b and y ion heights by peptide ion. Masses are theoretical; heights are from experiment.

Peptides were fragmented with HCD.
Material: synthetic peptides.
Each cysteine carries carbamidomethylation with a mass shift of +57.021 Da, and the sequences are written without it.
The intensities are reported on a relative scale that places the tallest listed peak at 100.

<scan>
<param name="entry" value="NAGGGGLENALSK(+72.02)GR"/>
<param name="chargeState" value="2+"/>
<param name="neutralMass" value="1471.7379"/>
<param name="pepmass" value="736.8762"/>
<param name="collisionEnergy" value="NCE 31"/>
<mz_array>175.119 186.087 232.140 243.109 300.130 357.152 409.230 414.173 432.257 519.289 527.257 632.373 644.336 649.820 656.300 679.855 703.410 770.343 817.453 841.380 946.495 954.464 1041.496 1059.579 1116.601 1173.622 1230.644 1287.665</mz_array>
<intensity_array>34 100 62 27 36 21 1 8 29 70 12 60 3 1 17 1 38 8 64 8 77 5 4 20 19 18 29 45</intensity_array>
<ion>"y1" "b2" "y2" "b3" "b4" "b5" "y7^2" "b6" "y3" "y4" "b7" "y5" "y13^2" "b14^2" "b8" "y14^2" "y6" "b9" "y7" "b10" "y8" "b11" "b12" "y9" "y10" "y11" "y12" "y13"</ion>
</scan>

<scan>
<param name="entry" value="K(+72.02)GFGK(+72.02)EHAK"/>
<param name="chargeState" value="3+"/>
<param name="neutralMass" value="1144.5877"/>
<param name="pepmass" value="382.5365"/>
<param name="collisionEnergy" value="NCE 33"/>
<mz_array>147.113 178.108 218.150 258.145 342.687 355.209 371.198 405.213 444.732 462.235 473.243 484.251 684.367 741.389</mz_array>
<intensity_array>23 11 22 27 7 35 23 26 16 5 5 29 13 100</intensity_array>
<ion>"y1" "y3^2" "y2" "b2" "y5^2" "y3" "y6^2" "b3" "y7^2" "b4" "y8^2" "y4" "y5" "y6"</ion>
</scan>

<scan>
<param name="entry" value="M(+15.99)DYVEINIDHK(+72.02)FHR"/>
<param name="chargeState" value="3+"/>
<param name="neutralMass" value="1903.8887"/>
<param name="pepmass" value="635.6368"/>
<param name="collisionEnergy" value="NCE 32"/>
<mz_array>175.119 263.070 312.178 330.185 398.714 426.133 459.246 512.770 569.791 626.333 654.244 659.362 690.855 740.389 796.421 821.920 879.434 911.448 1024.532 1109.482 1138.575 1251.659</mz_array>
<intensity_array>100 33 36 4 63 29 7 9 24 41 4 30 44 44 38 17 1 31 5 1 26 3</intensity_array>
<ion>"y1" "b2" "y2" "y4^2" "y5^2" "b3" "y3" "y7^2" "y8^2" "y9^2" "b5" "y4" "y10^2" "y11^2" "y5" "y12^2" "y13^2" "y6" "y7" "b9" "y8" "y9"</ion>
</scan>

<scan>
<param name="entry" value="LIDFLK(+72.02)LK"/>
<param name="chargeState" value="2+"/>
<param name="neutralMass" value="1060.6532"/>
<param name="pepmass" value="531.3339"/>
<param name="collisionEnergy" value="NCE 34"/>
<mz_array>147.113 227.175 260.197 342.202 460.313 489.271 573.397 720.465 802.471 835.492 948.576</mz_array>
<intensity_array>19 16 13 10 23 5 16 20 14 100 15</intensity_array>
<ion>"y1" "b2" "y2" "b3" "y3" "b4" "y4" "y5" "b6" "y6" "y7"</ion>
</scan>

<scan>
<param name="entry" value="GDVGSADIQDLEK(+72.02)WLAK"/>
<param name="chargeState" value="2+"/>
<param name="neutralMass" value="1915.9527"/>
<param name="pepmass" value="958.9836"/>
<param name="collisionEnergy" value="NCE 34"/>
<mz_array>147.113 173.056 218.150 272.124 329.146 331.234 416.178 487.215 517.313 602.242 715.326 717.429 846.472 958.411 959.556 1074.583 1202.642 1315.726 1430.753 1501.790 1588.822 1645.843</mz_array>
<intensity_array>43 13 85 20 25 57 18 21 99 26 16 76 39 100 46 99 88 42 50 30 20 22</intensity_array>
<ion>"y1" "b2" "y2" "b3" "b4" "y3" "b5" "b6" "y4" "b7" "b8" "y5" "y6" "b10" "y7" "y8" "y9" "y10" "y11" "y12" "y13" "y14"</ion>
</scan>

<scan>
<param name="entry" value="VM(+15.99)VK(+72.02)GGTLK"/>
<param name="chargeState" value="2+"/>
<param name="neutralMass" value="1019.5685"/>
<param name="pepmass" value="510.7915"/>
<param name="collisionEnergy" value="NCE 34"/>
<mz_array>147.113 247.111 260.197 338.205 346.180 361.245 387.740 418.266 461.257 475.287 675.404 761.386 774.472 921.507</mz_array>
<intensity_array>27 44 12 3 9 4 5 6 9 47 56 2 100 17</intensity_array>
<ion>"y1" "b2" "y2" "y6^2" "b3" "y3" "y7^2" "y4" "y8^2" "y5" "y6" "b7" "y7" "y8"</ion>
</scan>

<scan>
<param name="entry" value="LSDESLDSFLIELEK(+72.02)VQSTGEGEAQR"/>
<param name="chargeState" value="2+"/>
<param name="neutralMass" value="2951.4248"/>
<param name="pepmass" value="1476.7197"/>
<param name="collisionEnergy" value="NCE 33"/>
<mz_array>175.119 201.123 316.150 374.215 445.193 532.225 560.279 645.309 746.343 760.336 847.368 847.390 934.422 994.436 1062.481 1107.520 1161.549 1361.666 1490.708 1603.792 1732.835 1845.919 1959.003</mz_array>
<intensity_array>26 17 17 33 16 22 50 23 61 22 38 38 86 28 98 20 100 44 62 45 56 30 19</intensity_array>
<ion>"y1" "b2" "b3" "y3" "b4" "b5" "y5" "b6" "y7" "b7" "b8" "y8" "y9" "b9" "y10" "b10" "y11" "y12" "y13" "y14" "y15" "y16" "y17"</ion>
</scan>

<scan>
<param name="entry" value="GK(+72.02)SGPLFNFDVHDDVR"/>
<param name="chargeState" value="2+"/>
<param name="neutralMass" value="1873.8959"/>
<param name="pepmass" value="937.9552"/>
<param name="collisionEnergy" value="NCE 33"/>
<mz_array>175.119 258.145 274.187 345.177 389.214 402.198 499.251 504.241 558.757 612.335 632.291 641.300 737.360 740.369 759.404 765.870 809.386 855.396 1002.464 1116.507 1135.542 1263.575 1371.669 1376.659 1473.712 1486.696 1530.734 1601.723 1617.766</mz_array>
<intensity_array>24 30 100 14 23 3 2 14 2 3 4 33 10 43 2 5 3 32 39 64 2 49 2 8 20 5 16 6 18</intensity_array>
<ion>"y1" "b2" "y2" "b3" "y3" "b4" "b5" "y4" "y9^2" "b6" "y10^2" "y5" "y12^2" "y6" "b7" "y13^2" "y14^2" "y7" "y8" "y9" "b10" "y10" "b12" "y11" "y12" "b13" "y13" "b14" "y14"</ion>
</scan>